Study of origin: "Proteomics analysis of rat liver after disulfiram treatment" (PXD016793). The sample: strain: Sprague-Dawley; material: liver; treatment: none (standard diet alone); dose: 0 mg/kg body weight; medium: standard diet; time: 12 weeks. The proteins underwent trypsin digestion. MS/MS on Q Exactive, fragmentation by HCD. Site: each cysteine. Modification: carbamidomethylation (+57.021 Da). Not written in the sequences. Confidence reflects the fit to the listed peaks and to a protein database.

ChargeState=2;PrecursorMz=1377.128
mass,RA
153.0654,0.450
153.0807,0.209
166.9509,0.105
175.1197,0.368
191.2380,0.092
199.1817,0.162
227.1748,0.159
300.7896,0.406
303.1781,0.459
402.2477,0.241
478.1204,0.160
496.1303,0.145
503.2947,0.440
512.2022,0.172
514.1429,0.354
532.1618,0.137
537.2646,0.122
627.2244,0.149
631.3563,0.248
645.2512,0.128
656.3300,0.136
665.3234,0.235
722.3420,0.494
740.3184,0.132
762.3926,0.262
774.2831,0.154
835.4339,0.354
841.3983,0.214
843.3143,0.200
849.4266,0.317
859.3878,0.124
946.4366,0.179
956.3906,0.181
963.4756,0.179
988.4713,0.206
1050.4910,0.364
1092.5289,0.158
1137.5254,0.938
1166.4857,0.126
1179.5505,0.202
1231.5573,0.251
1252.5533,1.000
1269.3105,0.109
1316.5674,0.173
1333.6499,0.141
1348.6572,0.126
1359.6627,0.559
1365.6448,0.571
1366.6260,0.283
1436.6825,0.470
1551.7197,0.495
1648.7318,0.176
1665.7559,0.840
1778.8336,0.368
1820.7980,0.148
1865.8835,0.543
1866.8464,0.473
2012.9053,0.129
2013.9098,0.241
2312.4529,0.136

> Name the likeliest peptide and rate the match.
1) LLEDGEDFGLNNALDSSNSMQTVQR	0.90

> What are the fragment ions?
- y1, 175.1197
- a2, 199.1817
- b2, 227.1748
- y2, 303.1781
- y3, 402.2477
- y4, 503.2947
- y5, 631.3563
- y6, 762.3926
- y7, 849.4266
- y8-17, 946.4366
- y8, 963.4756
- y9, 1050.4910
- y10, 1137.5254
- y11, 1252.5533
- y12, 1365.6448
- y13, 1436.6825

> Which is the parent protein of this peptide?
Keratin 18 (Krt18, A0A8I6A244), residues 357 to 381.

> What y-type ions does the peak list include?
y1, y2, y3, y4, y5, y6, y7, y8, y9, y10, y11, y12 and y13.

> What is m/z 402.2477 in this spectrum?
m/z 402.2477 represents y3, namely the last 3 residues (VQR), charge 1+.

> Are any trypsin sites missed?
Missed sites: 0.